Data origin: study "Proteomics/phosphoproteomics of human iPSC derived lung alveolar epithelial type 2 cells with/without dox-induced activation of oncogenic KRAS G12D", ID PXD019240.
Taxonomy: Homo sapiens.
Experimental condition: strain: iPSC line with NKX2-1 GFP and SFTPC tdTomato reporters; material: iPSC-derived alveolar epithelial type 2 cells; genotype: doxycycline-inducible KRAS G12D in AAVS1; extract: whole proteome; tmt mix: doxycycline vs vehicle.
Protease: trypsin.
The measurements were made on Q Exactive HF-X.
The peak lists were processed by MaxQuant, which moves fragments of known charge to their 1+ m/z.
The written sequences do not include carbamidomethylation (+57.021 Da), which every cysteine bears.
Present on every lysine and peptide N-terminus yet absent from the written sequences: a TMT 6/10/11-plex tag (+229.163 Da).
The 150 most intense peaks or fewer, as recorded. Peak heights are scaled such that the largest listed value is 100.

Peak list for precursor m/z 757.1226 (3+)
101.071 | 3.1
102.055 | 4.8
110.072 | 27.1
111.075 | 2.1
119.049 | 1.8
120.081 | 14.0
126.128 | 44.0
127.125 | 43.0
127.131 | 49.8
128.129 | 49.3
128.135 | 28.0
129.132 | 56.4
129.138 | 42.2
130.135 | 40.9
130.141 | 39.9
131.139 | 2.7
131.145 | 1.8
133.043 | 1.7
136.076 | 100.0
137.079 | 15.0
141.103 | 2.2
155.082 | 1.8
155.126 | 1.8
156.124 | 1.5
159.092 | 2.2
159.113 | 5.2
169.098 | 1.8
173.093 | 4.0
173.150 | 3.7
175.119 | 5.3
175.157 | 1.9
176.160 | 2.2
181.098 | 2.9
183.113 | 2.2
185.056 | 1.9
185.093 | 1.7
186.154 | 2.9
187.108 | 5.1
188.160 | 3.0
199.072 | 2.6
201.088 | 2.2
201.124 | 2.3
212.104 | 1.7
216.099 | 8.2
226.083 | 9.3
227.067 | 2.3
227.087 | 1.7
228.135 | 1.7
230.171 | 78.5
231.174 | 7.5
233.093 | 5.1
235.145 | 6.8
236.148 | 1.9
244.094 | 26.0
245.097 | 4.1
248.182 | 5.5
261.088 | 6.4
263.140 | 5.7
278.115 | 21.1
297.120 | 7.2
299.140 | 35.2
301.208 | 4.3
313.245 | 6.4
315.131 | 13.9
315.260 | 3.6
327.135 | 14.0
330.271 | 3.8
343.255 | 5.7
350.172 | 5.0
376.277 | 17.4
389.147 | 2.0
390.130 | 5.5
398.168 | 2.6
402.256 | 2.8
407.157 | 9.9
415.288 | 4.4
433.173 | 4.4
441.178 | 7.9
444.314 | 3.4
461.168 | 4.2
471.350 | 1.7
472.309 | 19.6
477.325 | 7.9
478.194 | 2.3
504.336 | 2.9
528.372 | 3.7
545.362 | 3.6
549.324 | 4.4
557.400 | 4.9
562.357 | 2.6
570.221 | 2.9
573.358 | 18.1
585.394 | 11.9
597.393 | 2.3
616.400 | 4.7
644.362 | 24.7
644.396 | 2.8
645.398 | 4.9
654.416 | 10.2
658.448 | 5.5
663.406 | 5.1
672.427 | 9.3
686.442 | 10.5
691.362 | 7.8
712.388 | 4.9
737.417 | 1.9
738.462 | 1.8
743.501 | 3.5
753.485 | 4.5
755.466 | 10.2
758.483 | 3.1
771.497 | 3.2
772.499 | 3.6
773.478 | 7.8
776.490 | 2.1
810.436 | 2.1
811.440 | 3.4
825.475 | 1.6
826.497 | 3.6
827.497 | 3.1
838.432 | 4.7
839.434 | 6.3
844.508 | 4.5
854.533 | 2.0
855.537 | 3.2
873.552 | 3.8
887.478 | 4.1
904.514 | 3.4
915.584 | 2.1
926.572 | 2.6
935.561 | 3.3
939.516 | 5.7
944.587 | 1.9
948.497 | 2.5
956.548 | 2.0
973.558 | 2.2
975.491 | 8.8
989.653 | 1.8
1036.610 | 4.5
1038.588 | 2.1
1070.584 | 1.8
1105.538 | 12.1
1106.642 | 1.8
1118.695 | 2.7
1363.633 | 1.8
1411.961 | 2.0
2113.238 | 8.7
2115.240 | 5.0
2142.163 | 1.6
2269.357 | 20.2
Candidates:
1. ATFYLNVLEQKQK (very strong, 99%)
Elemental formula: C97[13C]12H176N21[15N]3O27
Monoisotopic mass: 2268.3450 Da
Intensity explained: 52%
Cleavages seen: 11 of 12
Peak labels: Q immonium = 101.071; E immonium = 102.055; F immonium = 120.081; reporter ion = 126.128; reporter ion = 127.125; reporter ion = 127.131; reporter ion = 128.129; reporter ion = 128.135; reporter ion = 129.132; reporter ion = 129.138; reporter ion = 130.135; reporter ion = 130.141; reporter ion = 131.139; reporter ion = 131.145; Y immonium = 136.076; Y immonium isotope = 137.079; cleaved tag = 230.171; cleaved tag isotope = 231.174; b1 = 301.208; y1 = 376.277; b2 = 402.256; y2 = 504.336; b3 = 549.324; y6++ = 616.400; b4 = 712.388; b5 = 825.475; b6 = 939.516; y4 = 989.653; b7 = 1038.588; y5 = 1118.695; p = 2269.357